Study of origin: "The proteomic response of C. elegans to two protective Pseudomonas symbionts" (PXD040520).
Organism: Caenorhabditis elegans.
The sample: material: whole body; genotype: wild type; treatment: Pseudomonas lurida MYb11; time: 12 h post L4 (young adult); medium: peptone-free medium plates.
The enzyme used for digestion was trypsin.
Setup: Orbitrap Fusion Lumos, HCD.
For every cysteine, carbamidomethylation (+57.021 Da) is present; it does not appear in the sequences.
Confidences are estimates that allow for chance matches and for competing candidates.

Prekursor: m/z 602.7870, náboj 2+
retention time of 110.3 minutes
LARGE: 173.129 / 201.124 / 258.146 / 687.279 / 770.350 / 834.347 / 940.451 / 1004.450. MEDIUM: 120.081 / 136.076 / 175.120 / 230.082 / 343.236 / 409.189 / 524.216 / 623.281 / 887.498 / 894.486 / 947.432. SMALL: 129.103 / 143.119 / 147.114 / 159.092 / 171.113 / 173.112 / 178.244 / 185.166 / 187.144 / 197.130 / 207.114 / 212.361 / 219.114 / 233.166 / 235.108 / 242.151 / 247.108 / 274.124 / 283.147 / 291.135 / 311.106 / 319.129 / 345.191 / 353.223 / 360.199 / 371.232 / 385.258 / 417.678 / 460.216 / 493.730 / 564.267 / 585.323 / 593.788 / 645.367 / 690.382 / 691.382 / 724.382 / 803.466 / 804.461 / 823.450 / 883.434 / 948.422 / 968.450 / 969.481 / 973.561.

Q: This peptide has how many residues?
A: The peptide has 10 residues.

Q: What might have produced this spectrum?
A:
1) SLGLFYDM(+15.99)SR, 99%

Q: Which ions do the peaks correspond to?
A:
* 834.347 = y6
* 173.129 = a2
* 258.146 = b3
* 687.279 = y5
* 1004.450 = y8
* 770.350 = y6-CH4SO
* 940.451 = y8-CH4SO
* 201.124 = b2
* 623.281 = y5-CH4SO
* 524.216 = y4
* 343.236 = a4
* 120.081 = imm(F)
* 175.120 = y1
* 136.076 = imm(Y)
* 947.432 = y7
* 409.189 = y3
* 883.434 = y7-CH4SO
* 460.216 = y4-CH4SO
* 143.119 = int(LG-CO)
* 345.191 = y3-CH4SO
* 371.232 = b4
* 417.678 = y6++
* 171.113 = int(LG)
* 593.788 = parent-H2O++
* 353.223 = b4-H2O
* 493.730 = y8-H2O++

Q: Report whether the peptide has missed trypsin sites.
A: None present.

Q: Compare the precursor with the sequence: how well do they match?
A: From the calculated m/z, 602.7870, an error of 0.0 ppm follows.

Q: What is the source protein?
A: Protein irg-7 (irg-7, A0A131MBU3), residues 1034 to 1043; it is shared, with other genes numbering 1.